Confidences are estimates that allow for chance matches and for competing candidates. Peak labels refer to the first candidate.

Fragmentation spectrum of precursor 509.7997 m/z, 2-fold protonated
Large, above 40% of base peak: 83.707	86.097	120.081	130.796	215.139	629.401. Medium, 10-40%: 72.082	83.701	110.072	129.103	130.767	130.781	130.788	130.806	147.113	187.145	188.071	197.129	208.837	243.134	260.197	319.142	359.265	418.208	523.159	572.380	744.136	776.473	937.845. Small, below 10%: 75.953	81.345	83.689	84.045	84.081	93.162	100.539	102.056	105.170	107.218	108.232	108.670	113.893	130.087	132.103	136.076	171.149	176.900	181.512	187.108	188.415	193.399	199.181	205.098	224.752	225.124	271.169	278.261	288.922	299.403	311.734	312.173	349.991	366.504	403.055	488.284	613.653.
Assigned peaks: y1 (147.113); y2 (260.197); y3 (359.265); y5 (572.380); y6 (629.401); y7 (776.473); b2 (243.134); y1-18 (129.103); y1-17 (130.087); b2-18 (225.124); a1 (102.056); a2 (215.139); int. FG (205.098); int. FGN (319.142); int. FGNV (418.208); imm. V (72.082); imm. E-18 (84.045); imm. K-17 (84.081); imm. L/I (86.097); imm. F (120.081)
Possible peptides:
  ELFGNVVLK (0.99)
Mods: none; Chemical formula: C48H79N11O13; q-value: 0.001; Observed mass: 1017.585 Da

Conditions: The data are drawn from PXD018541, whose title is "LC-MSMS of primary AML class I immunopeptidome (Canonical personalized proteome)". The sample derives from Homo sapiens. Recorded for this sample: material: leukemic blasts; clinical group: acute myeloid leukemia; extract: MHC class I peptides. No enzymatic digestion preceded the measurement of these peptides. Analysis was carried out on Q Exactive HF.